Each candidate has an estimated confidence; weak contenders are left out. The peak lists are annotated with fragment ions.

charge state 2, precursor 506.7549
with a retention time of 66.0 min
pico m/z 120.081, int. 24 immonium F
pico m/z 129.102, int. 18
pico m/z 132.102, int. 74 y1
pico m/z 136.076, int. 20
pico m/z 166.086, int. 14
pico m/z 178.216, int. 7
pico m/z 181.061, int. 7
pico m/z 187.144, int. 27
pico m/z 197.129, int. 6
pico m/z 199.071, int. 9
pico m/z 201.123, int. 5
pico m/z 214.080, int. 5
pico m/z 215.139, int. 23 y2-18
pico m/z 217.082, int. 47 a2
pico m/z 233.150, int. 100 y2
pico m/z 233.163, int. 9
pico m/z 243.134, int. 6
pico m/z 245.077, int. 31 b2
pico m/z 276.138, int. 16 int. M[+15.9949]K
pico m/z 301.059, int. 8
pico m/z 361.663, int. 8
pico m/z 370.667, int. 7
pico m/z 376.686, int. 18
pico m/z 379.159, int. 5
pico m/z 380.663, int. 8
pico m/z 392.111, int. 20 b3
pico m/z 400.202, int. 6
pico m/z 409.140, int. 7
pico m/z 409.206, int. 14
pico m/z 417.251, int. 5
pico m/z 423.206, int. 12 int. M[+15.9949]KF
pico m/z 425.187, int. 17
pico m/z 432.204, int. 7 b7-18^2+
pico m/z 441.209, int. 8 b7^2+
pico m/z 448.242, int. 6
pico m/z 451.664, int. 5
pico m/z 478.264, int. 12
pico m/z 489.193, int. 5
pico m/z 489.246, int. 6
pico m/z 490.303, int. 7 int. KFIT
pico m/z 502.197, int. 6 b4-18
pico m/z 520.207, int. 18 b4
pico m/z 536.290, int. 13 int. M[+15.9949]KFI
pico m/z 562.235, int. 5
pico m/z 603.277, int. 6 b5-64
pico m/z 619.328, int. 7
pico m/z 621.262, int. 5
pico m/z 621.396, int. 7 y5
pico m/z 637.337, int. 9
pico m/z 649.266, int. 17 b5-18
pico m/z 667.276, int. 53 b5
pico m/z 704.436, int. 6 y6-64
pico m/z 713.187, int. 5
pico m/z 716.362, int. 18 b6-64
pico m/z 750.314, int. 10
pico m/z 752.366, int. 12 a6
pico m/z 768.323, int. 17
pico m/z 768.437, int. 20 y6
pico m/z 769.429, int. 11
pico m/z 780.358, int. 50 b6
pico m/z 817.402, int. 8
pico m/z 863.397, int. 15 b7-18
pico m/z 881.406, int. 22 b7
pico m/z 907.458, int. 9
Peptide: DEM[+15.9949]KFITI
Estimated confidence: very high, 99%
Not ruled out: none found
Modified residues: oxidation on M3
Calculated monoisotopic mass: 1011.4947 Da
Precursor error: +0.6 ppm
Backbone bonds with an ion: 6 of 7
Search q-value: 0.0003
Residues the ladder does not order: D1-E2

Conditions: Taxonomy: Homo sapiens. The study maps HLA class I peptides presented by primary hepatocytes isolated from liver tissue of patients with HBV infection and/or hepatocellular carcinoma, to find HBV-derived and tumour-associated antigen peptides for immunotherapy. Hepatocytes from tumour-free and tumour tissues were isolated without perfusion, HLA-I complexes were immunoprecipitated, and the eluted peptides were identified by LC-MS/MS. Experimental condition: extract: HLA-I bound peptides (immunoprecipitation). Protease: none. Recorded with HCD fragmentation (instrument: Orbitrap Fusion Lumos).